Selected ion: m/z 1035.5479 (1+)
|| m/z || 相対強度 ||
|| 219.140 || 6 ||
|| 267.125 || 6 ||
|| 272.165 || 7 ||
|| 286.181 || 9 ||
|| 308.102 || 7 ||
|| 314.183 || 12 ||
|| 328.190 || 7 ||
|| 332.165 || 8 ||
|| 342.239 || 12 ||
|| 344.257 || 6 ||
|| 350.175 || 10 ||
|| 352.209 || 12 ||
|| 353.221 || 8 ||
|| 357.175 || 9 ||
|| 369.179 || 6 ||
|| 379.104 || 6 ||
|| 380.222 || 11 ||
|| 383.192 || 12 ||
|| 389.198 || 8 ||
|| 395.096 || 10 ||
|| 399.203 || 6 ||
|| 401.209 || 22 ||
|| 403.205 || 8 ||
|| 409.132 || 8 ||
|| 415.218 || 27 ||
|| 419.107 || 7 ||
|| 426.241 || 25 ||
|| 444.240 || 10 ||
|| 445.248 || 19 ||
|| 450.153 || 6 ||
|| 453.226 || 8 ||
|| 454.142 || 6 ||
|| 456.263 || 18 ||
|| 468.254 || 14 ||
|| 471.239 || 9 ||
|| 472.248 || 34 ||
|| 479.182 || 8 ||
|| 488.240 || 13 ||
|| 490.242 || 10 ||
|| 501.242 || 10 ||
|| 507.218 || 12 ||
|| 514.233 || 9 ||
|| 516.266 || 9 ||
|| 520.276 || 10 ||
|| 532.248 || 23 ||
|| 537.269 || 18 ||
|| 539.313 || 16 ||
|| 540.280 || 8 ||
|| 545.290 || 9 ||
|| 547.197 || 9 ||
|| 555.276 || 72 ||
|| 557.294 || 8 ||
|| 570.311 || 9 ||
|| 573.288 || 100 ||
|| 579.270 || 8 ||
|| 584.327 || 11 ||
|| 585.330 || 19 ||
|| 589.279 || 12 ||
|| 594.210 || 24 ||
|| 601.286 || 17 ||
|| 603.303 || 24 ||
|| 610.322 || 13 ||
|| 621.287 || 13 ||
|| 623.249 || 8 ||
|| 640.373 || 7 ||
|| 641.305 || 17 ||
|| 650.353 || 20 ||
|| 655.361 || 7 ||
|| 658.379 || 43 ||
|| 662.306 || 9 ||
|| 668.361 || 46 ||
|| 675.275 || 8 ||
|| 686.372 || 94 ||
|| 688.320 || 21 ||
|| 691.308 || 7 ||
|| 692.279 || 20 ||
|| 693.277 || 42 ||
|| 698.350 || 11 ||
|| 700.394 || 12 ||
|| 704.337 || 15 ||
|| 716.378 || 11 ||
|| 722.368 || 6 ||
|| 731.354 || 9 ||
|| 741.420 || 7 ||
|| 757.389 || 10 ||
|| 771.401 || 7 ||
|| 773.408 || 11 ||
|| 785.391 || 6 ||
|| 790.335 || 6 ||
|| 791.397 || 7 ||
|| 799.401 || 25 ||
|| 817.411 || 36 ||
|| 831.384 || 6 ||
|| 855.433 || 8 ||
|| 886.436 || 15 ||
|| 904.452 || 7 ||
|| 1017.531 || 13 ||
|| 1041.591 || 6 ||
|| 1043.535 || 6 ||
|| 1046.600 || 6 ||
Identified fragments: 350.18 (y3 +MSL), 520.28 (y5 +GL), 286.18 (b3 +TLA), 415.22 (b4 +E), 516.27 (b5 +T), 573.29 (b6 +G), 686.37 (b7 +L), 817.41 (b8 +M), 904.45 (b9 +S), 332.17 (y3-H2O), 445.25 (y4-H2O), 555.28 (b6-H2O), 668.36 (b7-H2O), 799.40 (b8-H2O), 886.44 (b9-H2O), 545.29 (a6), 658.38 (a7), 1017.53 (p-H2O), 272.17 (int. TGL), 401.21 (int. ETGL), 403.21 (int. TGLM)
Proposed peptides: {"TLAETGLMSL": "99%"}
Mass error: +8.5 ppm
Intensity explained: 40%
Bond coverage: 7 of 9
From protein: Tumor protein p53-inducible protein 11 (TP53I11, O14683)
Position in protein: 150-159
Order taken from the database: T1-A3

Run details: The sample comes from Homo sapiens. The peptides under study were measured in the absence of a protease digestion step. Source instrument: timsTOF SCP.